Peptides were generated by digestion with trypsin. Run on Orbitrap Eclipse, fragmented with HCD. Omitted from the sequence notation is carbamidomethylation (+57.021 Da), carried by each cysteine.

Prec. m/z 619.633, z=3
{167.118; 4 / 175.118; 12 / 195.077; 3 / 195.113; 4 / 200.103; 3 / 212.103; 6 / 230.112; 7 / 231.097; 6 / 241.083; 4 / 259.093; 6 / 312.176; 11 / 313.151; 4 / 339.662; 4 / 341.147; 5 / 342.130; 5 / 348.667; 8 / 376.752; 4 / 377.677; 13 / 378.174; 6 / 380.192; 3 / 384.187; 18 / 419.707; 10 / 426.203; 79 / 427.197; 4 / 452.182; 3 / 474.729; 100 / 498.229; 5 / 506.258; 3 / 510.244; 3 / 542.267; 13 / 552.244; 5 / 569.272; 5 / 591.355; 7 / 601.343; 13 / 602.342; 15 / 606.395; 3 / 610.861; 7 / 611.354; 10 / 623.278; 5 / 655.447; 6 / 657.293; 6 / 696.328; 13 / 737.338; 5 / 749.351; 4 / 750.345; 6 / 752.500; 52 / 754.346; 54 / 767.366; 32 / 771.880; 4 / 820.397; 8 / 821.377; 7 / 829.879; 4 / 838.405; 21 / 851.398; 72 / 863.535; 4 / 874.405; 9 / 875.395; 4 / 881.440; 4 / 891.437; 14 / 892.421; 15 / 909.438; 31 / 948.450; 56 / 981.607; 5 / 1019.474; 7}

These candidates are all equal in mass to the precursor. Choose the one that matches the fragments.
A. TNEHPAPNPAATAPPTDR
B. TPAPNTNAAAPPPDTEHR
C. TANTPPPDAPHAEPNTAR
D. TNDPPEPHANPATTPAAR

Answer: B

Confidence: 98%
Peak labels: 167.118 -> internal PP-CO | 175.118 -> y1 | 195.113 -> internal PP | 212.103 -> internal PN | 231.097 -> internal TE | 312.176 -> y2 | 313.151 -> internal PNT | 377.677 -> y6²⁺ | 380.192 -> internal PAPN | 384.187 -> internal APNT | 426.203 -> y7²⁺ | 474.729 -> y8²⁺ | 498.229 -> internal PNTNA | 510.244 -> y9²⁺ | 542.267 -> y4 | 657.293 -> y5 | 696.328 -> b7 | 737.338 -> y14-NH3²⁺ | 749.351 -> b8-H2O | 750.345 -> b8-NH3 | 754.346 -> y6 | 767.366 -> b8 | 820.397 -> b9-H2O | 821.377 -> b9-NH3 | 838.405 -> b9 | 851.398 -> y7 | 881.440 -> a10 | 891.437 -> b10-H2O | 892.421 -> b10-NH3 | 909.438 -> b10 | 948.450 -> y8